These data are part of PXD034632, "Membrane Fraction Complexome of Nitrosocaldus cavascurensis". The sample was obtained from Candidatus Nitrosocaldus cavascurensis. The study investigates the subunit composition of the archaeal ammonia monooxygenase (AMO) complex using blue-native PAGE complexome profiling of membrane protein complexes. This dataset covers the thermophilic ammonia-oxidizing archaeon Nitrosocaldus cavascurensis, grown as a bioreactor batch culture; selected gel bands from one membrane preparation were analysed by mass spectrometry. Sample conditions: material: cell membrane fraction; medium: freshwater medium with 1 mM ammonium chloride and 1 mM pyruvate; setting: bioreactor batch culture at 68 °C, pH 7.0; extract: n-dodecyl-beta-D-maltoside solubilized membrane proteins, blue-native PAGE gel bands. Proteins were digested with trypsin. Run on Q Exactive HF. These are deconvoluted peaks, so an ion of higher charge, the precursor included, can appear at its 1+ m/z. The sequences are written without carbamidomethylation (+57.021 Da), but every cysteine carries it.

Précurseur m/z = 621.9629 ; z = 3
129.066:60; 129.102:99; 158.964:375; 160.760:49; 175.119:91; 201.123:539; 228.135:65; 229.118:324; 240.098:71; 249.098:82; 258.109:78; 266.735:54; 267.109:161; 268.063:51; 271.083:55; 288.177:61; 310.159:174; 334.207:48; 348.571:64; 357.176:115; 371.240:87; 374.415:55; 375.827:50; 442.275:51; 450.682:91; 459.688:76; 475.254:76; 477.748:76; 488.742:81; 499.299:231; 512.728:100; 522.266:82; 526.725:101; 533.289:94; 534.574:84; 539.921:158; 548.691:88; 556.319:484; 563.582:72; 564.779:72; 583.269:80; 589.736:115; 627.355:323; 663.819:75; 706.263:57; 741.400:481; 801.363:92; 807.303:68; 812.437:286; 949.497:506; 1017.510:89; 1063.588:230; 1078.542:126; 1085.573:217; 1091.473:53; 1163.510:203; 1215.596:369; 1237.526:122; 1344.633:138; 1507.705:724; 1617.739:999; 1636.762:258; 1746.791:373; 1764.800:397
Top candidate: VEQYEHEHANAGGAPVR
ID confidence: 0.99
Modified residues: none
Elemental formula: C79H118N26O27
Theoretical neutral mass: 1862.8660 Da
Precursor mass error: +0.5 ppm
Share of listed intensity explained: 67%
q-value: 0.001
Source protein: Proton-translocating NADH-quinone oxidoreductase, chain M (NCAV_0273, A0A2K5APB4)
Protein positions: 101-117
Species: Candidatus Nitrosocaldus
Stretches of unproven order: P15-V16
Fragment matches: [(129.066, "internal AG"), (175.119, "y1"), (201.123, "a2"), (229.118, "b2"), (240.098, "internal EQ-H2O"), (249.098, "internal EH-H2O"), (258.109, "internal EQ"), (267.109, "internal EH"), (357.176, "b3"), (371.240, "y3"), (442.275, "y4"), (475.254, "y10^2+"), (499.299, "y5"), (526.725, "b8^2+"), (556.319, "y6"), (627.355, "y7"), (663.819, "y13-H2O^2+"), (741.400, "y8"), (812.437, "y9"), (949.497, "y10"), (1078.542, "y11"), (1215.596, "y12"), (1237.526, "b10"), (1344.633, "y13"), (1507.705, "y14"), (1617.739, "y15-H2O"), (1746.791, "y16-H2O"), (1764.800, "y16")]